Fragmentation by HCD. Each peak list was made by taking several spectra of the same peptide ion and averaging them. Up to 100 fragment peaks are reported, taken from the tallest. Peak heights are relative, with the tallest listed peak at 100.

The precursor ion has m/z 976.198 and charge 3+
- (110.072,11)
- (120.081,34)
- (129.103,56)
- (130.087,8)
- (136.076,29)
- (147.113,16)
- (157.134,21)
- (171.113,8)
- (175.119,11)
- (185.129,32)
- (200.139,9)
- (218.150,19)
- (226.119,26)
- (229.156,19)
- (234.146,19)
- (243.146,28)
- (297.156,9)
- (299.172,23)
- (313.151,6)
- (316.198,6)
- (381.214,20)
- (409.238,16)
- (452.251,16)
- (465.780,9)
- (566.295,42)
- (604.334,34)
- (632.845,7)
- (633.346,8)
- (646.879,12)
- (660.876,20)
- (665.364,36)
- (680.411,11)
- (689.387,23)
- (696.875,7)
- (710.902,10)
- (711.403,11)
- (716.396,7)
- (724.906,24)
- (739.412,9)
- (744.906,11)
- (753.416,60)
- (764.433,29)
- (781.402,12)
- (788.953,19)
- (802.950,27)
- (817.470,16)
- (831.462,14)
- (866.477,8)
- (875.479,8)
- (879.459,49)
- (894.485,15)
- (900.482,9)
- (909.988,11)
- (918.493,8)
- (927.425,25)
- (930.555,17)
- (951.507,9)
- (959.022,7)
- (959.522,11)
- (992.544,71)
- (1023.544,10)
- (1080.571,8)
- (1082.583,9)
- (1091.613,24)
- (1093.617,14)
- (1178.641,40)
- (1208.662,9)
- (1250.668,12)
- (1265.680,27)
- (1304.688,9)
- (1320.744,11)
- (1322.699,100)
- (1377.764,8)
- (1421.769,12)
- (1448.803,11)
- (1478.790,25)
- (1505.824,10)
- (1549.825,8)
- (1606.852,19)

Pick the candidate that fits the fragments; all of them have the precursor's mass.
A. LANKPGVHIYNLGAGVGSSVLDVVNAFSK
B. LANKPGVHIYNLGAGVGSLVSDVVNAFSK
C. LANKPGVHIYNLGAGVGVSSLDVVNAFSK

Option A.

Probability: 0.99
Marked peaks: 1322.699 -> y13, 992.544 -> y9, 753.416 -> b15++, 129.103 -> y1-H2O, 879.459 -> y8, 566.295 -> y5, 1178.641 -> y11, 665.364 -> y6, 604.334 -> b11++, 120.081 -> imm F, 185.129 -> b2, 764.433 -> y7, 136.076 -> imm Y, 243.146 -> internal NK, 1265.680 -> y12, 802.950 -> b16++, 1478.790 -> y15, 724.906 -> b14++, 1091.613 -> y10, 689.387 -> b13++, 299.172 -> b3, 157.134 -> a2, 660.876 -> b12++, 381.214 -> y3, 1606.852 -> y17, 234.146 -> y2, 930.555 -> b9, 409.238 -> b8++, 147.113 -> y1, 452.251 -> y4, 817.470 -> b8, 1093.617 -> b10, 831.462 -> b17++, 1421.769 -> y14, 1250.668 -> y25++, 1448.803 -> b14, 680.411 -> b7, 1320.744 -> b12, 959.522 -> b20-NH3++, 110.072 -> imm H, 909.988 -> b19-NH3++, 744.906 -> b15-NH3++, 1505.824 -> b15, 1304.688 -> y13-H2O, 465.780 -> b9++, 1549.825 -> y16, 1377.764 -> b13, 918.493 -> b19++, 633.346 -> y12++, 171.113 -> internal LG, 130.087 -> y1-NH3, 716.396 -> b14-NH3++, 959.022 -> b20-H2O++